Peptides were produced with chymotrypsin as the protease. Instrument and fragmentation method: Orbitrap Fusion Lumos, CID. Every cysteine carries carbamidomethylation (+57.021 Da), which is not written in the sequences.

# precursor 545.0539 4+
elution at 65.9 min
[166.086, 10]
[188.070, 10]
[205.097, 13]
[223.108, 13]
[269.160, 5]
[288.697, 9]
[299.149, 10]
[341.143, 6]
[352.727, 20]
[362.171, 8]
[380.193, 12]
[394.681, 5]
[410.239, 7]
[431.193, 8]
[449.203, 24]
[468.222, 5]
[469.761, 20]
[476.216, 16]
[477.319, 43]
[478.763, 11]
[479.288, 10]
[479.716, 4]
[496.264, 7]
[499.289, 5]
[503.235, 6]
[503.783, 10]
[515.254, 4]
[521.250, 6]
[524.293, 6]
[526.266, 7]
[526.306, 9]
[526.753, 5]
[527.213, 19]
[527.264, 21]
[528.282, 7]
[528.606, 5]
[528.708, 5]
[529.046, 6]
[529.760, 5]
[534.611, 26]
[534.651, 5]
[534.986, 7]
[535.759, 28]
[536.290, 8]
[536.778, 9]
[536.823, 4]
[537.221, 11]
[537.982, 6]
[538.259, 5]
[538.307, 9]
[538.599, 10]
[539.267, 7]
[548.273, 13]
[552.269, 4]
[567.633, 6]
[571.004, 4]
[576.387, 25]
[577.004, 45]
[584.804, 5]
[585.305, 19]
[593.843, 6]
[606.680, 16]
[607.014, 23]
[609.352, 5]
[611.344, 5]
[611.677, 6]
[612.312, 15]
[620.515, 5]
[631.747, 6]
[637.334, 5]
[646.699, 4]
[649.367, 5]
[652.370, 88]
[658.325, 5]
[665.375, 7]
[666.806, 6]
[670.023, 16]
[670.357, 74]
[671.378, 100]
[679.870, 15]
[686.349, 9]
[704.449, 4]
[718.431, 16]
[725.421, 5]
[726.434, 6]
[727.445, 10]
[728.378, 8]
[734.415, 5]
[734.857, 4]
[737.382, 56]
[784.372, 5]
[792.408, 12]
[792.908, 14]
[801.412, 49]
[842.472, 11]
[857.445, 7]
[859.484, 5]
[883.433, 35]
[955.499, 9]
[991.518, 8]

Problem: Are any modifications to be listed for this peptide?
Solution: Modifications to report: none.

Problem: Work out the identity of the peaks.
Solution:
166.09  y1
223.11  y2
449.20  y4
548.27  y5
593.84  y11^2
679.87  y13^2
737.38  y14^2
801.41  y15^2
534.61  y15^3
567.63  y16^3
477.32  b4
576.39  b5
288.70  b5^2
704.45  b6
352.73  b6^2
410.24  b7^2
991.52  b9
496.26  b9^2
577.00  b16^3
609.35  b17^3
652.37  b18^3
671.38  b19^3
205.10  y2-H2O
431.19  y4-H2O
842.47  y8-H2O
728.38  y14-H2O^2
792.41  y15-H2O^2
792.91  y15-H2O^2 isotope

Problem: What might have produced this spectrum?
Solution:
#1 HLIIVQDGDPTKKIAVPEGF | very high

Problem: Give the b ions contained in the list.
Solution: b4, b5, b6, b7, b9, b16, b17, b18 and b19.